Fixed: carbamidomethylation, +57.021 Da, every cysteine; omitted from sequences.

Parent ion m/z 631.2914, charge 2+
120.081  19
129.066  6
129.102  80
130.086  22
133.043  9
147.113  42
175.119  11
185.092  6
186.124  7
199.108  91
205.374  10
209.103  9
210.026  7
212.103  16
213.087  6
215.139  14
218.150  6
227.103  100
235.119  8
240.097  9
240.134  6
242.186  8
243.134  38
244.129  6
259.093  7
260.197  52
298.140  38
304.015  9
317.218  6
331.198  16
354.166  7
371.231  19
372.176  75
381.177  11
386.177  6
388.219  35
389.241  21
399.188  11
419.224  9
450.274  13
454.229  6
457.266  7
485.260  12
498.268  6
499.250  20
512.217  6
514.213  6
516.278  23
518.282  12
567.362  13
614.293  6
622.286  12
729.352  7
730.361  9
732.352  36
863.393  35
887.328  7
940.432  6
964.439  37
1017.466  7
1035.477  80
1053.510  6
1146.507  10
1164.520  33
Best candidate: PEATMTDQGPSK, probability 0.99
Calculated mass: 1260.5656 Da
Mass error: +2.1 ppm
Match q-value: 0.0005
Protein match: NACHT, LRR and PYD domains-containing protein 5 (NLRP5, P59047)
Residues: 154-165
Organism: Homo sapiens
Stretches of unproven order: T6-D7, P10-S11
Fragment ions: 147.113 y1+; 331.198 y3+; 388.219 y4+; 516.278 y5+; 732.352 y7+; 863.393 y8+; 964.439 y9+; 1035.477 y10+; 1164.520 y11+; 227.103 b2+; 298.140 b3+; 399.188 b4+; 129.102 y1-H2O+; 130.086 y1-NH3+; 498.268 y5-H2O+; 499.250 y5-NH3+; 1017.466 y10-H2O+; 1146.507 y11-H2O+; 381.177 b4-H2O+; 512.217 b5-H2O+; 199.108 a2+; 622.286 prec-H2O++; 185.092 internal PS

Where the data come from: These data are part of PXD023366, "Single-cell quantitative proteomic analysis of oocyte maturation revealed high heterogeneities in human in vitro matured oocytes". Species sampled: Homo sapiens. Single oocytes lysed in RapiGest, reduced with DTT, alkylated with iodoacetamide, digested with trypsin, desalted on StageTips; label-free LC-MS/MS on a Q Exactive HF. Conditions of this sample: material: oocyte (single cell); time: germinal vesicle stage; treatment: none (immature). Protease for the digest: trypsin. Recorded with HCD fragmentation (instrument: Q Exactive HF).